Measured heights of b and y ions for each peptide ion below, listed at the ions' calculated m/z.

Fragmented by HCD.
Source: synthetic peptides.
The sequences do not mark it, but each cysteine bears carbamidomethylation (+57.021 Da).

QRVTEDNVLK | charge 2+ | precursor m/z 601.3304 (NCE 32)
147.113:54 "y1"
260.197:59 "y2"
285.167:6 "b2"
359.265:5 "y3"
365.180:3 "b6^2+"
384.235:2 "b3"
422.201:35 "b7^2+"
471.736:16 "b8^2+"
473.308:20 "y4"
485.283:3 "b4"
528.278:1 "b9^2+"
588.335:6 "y5"
614.326:11 "b5"
717.378:2 "y6"
729.353:49 "b6"
818.425:5 "y7"
843.396:100 "b7"
917.494:6 "y8"
942.464:89 "b8"
1055.548:43 "b9"

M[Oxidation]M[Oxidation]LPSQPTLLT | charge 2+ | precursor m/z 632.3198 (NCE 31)
120.066:8 "y1"
233.150:21 "y2"
295.078:41 "b2"
408.162:47 "b3"
544.334:13 "y5"
592.247:8 "b5"
720.305:100 "b6"
918.406:12 "b8"
1031.490:13 "b9"

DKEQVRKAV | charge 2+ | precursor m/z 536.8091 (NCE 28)
118.086:49 "y1"
189.123:92 "y2"
442.751:41 "b7^2+"
478.270:100 "b8^2+"
756.400:2 "b6"
884.495:52 "b7"
955.532:30 "b8"

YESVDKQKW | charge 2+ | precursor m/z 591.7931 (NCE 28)
205.097:26 "y1"
293.113:75 "b2"
333.192:14 "y2"
380.145:15 "b3"
445.740:42 "y7^2+"
489.748:15 "b8^2+"
510.261:19 "y8^2+"
589.346:15 "y4"
594.241:8 "b5"
704.373:27 "y5"
722.336:4 "b6"
803.441:14 "y6"
850.394:21 "b7"
890.473:100 "y7"
978.489:23 "b8"
1019.516:12 "y8"

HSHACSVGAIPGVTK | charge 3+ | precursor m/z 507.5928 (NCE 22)
147.113:2 "y1"
248.160:4 "y2"
251.155:7 "y5^2+"
297.116:15 "b5^2+"
307.697:5 "y6^2+"
340.632:33 "b6^2+"
371.727:3 "y8^2+"
390.166:37 "b7^2+"
418.677:26 "b8^2+"
433.194:3 "b4"
454.196:45 "b9^2+"
501.303:58 "y5"
510.738:19 "b10^2+"
544.792:2 "y11^2+"
593.225:3 "b5"
614.387:11 "y6"
680.257:13 "b6"
685.424:14 "y7"
687.833:2 "b14^2+"
692.356:3 "y14^2+"
742.446:100 "y8"
779.325:5 "b7"
836.347:3 "b8"
841.514:8 "y9"
907.384:14 "b9"
928.546:7 "y10"
1020.468:6 "b10"

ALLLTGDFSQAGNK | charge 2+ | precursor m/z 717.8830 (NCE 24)
147.113:3 "y1"
185.128:43 "b2"
261.156:3 "y2"
298.213:93 "b3"
318.177:10 "y3"
389.214:10 "y4"
411.297:19 "b4"
433.704:1 "y8^2+"
462.215:1 "y9^2+"
512.344:15 "b5"
512.738:7 "y10^2+"
517.273:5 "y5"
569.280:12 "y11^2+"
569.366:2 "b6"
604.305:13 "y6"
625.822:16 "y12^2+"
682.364:1 "y13^2+"
684.393:2 "b7"
751.373:12 "y7"
831.461:2 "b8"
866.400:12 "y8"
918.493:1 "b9"
923.422:69 "y9"
1024.469:100 "y10"
1046.552:1 "b10"
1117.589:2 "b11"
1137.553:39 "y11"
1174.610:1 "b12"
1250.638:10 "y12"
1288.653:1 "b13"

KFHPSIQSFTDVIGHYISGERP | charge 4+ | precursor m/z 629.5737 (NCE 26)
116.071:24 "y1"
413.230:39 "b3"
419.732:58 "b7^2+"
463.248:20 "b8^2+"
508.251:25 "y9^2+"
536.782:20 "b9^2+"
545.268:18 "y5"
564.793:34 "y10^2+"
587.306:21 "b10^2+"
614.328:48 "y11^2+"
644.820:14 "b11^2+"
671.841:48 "y12^2+"
701.688:76 "y19^3+"
710.398:16 "b6"
722.365:94 "y13^2+"
747.375:26 "y20^3+"
795.899:39 "y14^2+"
796.397:52 "y21^3+"
821.415:17 "y7"
838.457:18 "b7"
839.415:100 "y15^2+"
903.444:21 "y16^2+"
925.489:17 "b8"

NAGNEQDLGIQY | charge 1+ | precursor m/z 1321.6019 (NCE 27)
186.087:2 "b2"
243.109:2 "b3"
310.140:14 "y2"
357.152:6 "b4"
480.245:4 "y4"
486.194:18 "b5"
593.329:10 "y5"
614.253:21 "b6"
708.356:9 "y6"
729.280:55 "b7"
836.415:17 "y7"
842.364:51 "b8"
899.385:39 "b9"
965.457:5 "y8"
1012.469:100 "b10"
1079.500:4 "y9"
1136.522:12 "y10"
1140.528:51 "b11"
1207.559:6 "y11"

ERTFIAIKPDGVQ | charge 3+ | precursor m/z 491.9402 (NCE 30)
147.076:100 "y1"
246.145:2 "y2"
286.151:3 "b2"
324.179:2 "b5^2+"
359.698:1 "b6^2+"
387.199:2 "b3"
515.246:9 "y5"
528.814:2 "b9^2+"
534.267:24 "b4"
586.327:5 "b10^2+"
614.838:11 "b11^2+"
643.341:7 "y6"
647.351:29 "b5"
664.372:13 "b12^2+"
672.885:3 "y12^2+"
718.388:32 "b6"
756.425:5 "y7"
827.462:5 "y8"
831.472:60 "b7"
959.567:23 "b8"

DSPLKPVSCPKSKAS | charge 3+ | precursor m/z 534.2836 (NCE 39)
106.050:53 "y1"
177.087:22 "y2"
203.066:31 "b2"
300.119:11 "b3"
305.182:13 "y3"
309.184:26 "y6^2+"
389.200:7 "y7^2+"
392.214:25 "y4"
432.716:9 "y8^2+"
520.309:15 "y5"
530.776:100 "y10^2+"
594.824:42 "y11^2+"
617.362:64 "y6"
638.351:6 "b6"
651.366:6 "y12^2+"
699.892:8 "y13^2+"
737.419:4 "b7"
777.392:10 "y7"
824.451:63 "b8"
864.424:35 "y8"
963.493:9 "y9"
1060.546:46 "y10"

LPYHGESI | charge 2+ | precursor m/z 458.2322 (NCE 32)
110.071:40 "imm H"
132.102:71 "y1"
211.144:11 "b2"
219.134:64 "y2"
349.169:6 "b6^2+"
392.685:27 "b7^2+"
401.690:48 "y7^2+"
511.266:6 "b4"
542.257:60 "y5"
568.288:5 "b5"
697.330:16 "b6"
705.320:26 "y6"
784.362:38 "b7"
802.373:100 "y7"

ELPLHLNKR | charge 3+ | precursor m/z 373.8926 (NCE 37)
175.119:46 "y1"
209.132:1 "y3^2+"
265.674:1 "y4^2+"
295.668:1 "b5^2+"
303.214:11 "y2"
334.204:100 "y5^2+"
390.746:16 "y6^2+"
417.257:42 "y3"
439.272:5 "y7^2+"
530.341:86 "y4"
667.400:43 "y5"
703.414:1 "b6"
780.484:12 "y6"
877.537:1 "y7"

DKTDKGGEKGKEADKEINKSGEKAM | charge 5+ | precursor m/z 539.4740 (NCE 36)
150.058:100 "y1"
173.092:5 "b3^2+"
221.095:42 "y2"
244.129:59 "b2"
268.131:4 "y5^2+"
294.653:2 "b5^2+"
311.647:31 "y6^2+"
323.164:2 "b6^2+"
345.177:21 "b3"
349.190:24 "y3"
351.674:1 "b7^2+"
375.694:20 "y7^2+"
382.203:10 "b11^3+"
412.220:21 "y11^3+"
416.196:5 "b8^2+"
425.218:10 "b12^3+"
432.716:13 "y8^2+"
448.897:16 "b13^3+"
450.562:7 "y12^3+"
460.204:26 "b4"
474.242:33 "y13^3+"
478.233:11 "y4"
480.243:14 "b9^2+"
487.239:30 "b14^3+"
489.258:24 "y9^2+"
508.754:5 "b10^2+"
517.256:15 "y14^3+"
529.937:33 "b15^3+"
535.254:53 "y5"
553.779:28 "y10^2+"
559.954:5 "y15^3+"
572.801:13 "b11^2+"
572.951:29 "b16^3+"
578.961:22 "y16^3+"
588.299:32 "b5"
610.646:31 "b17^3+"
617.827:24 "y11^2+"
621.660:12 "y17^3+"
622.286:67 "y6"
637.323:32 "b12^2+"
648.660:13 "b18^3+"
664.674:2 "y18^3+"
672.841:16 "b13^2+"
675.340:8 "y12^2+"
683.681:5 "y19^3+"
691.359:16 "b19^3+"
702.688:31 "y20^3+"
710.859:8 "y13^2+"
720.369:2 "b20^3+"
730.355:13 "b14^2+"
739.377:2 "b21^3+"
745.386:6 "y21^3+"
750.381:8 "y7"
775.380:8 "y14^2+"
782.391:8 "b22^3+"
783.729:2 "y22^3+"
794.402:6 "b15^2+"
831.384:3 "b8"
858.924:7 "b16^2+"
864.424:7 "y8"
867.938:2 "y16^2+"
915.466:6 "b17^2+"
959.479:2 "b9"
972.487:3 "b18^2+"
977.508:2 "y9"

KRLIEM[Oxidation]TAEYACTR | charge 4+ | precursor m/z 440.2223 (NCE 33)
175.119:58 "y1"
218.602:7 "y3^2+"
254.121:4 "y4^2+"
276.167:29 "y2"
285.203:2 "b2"
320.711:2 "b5^2+"
335.652:3 "y5^2+"
394.228:6 "b6^2+"
436.197:100 "y3"
444.752:14 "b7^2+"
480.271:18 "b8^2+"
507.234:57 "y4"
511.371:4 "b4"
543.929:4 "y13^3+"
544.792:31 "b9^2+"
626.324:5 "b10^2+"
640.414:5 "b5"
670.298:17 "y5"
787.449:4 "b6"
799.340:6 "y6"
888.497:2 "b7"
959.534:2 "b8"
1088.577:4 "b9"